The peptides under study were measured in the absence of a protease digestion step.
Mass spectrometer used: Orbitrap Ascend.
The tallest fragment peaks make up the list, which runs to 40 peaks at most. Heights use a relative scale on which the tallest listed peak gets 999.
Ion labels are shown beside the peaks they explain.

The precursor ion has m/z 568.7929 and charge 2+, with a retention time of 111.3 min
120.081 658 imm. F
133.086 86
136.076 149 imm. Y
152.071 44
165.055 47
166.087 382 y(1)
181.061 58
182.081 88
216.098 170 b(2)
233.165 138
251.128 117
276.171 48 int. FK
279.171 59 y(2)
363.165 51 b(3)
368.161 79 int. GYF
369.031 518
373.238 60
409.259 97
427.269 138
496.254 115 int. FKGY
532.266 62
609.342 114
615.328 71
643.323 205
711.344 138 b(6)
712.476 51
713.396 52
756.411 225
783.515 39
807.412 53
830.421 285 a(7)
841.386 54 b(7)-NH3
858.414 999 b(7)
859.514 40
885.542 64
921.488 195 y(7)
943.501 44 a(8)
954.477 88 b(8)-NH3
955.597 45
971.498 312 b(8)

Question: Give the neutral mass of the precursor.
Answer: Subtract 1.00728 from the m/z and multiply the result by 2: 1135.571 Da.

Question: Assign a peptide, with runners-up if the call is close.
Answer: SQFKGYFIF
Confidence: 0.99
Other possibilities: none

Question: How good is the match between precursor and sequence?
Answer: The expected m/z is 568.7924, making the error +0.9 ppm.